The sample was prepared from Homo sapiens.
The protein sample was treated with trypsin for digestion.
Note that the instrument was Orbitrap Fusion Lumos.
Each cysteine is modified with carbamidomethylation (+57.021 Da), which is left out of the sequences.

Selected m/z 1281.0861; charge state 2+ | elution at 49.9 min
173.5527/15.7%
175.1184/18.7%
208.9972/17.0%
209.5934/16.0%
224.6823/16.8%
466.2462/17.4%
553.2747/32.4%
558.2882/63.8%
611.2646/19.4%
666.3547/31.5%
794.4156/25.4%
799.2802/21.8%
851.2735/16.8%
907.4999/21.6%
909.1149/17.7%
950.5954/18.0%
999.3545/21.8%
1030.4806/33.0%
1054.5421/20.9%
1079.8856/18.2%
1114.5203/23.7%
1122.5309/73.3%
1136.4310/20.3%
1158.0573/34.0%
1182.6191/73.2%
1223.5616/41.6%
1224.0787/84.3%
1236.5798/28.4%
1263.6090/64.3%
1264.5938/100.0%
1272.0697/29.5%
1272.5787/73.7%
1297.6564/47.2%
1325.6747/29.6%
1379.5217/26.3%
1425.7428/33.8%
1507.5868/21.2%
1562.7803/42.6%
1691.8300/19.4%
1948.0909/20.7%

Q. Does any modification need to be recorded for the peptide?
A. No, none.

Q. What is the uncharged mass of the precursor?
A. 2560.158 Da, calculated as (m/z − 1.00728) × 2.

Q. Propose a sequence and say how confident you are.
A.
- DMAPSHCAEHKDQFLQLSQYR (confidence 0.99)

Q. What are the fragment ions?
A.
1272.5787  prec-NH3++
1122.5309  y_18++
1182.6191  y_9
1297.6564  y_10
1562.7803  y_12
1223.5616  y_20++
1158.0573  y_19++
1425.7428  y_11
1030.4806  y_16++
553.2747  y_4
666.3547  y_5
1272.0697  prec-H2O++
1379.5217  b_12
794.4156  y_6
999.3545  b_9
799.2802  b_7
907.4999  y_7
1507.5868  b_13
1136.4310  b_10
1691.8300  y_13
175.1184  y_1
466.2462  y_3

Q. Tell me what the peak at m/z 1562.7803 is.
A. At m/z 1562.7803: y_12, corresponding to the last 12 residues (HKDQFLQLSQYR), charge 1+.

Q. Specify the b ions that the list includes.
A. b7, b9, b10, b12 and b13.

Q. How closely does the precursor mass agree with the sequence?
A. Against the calculated m/z of 1281.0866, the error is -0.4 ppm.

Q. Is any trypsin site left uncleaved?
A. Count: 1. Location: after K11.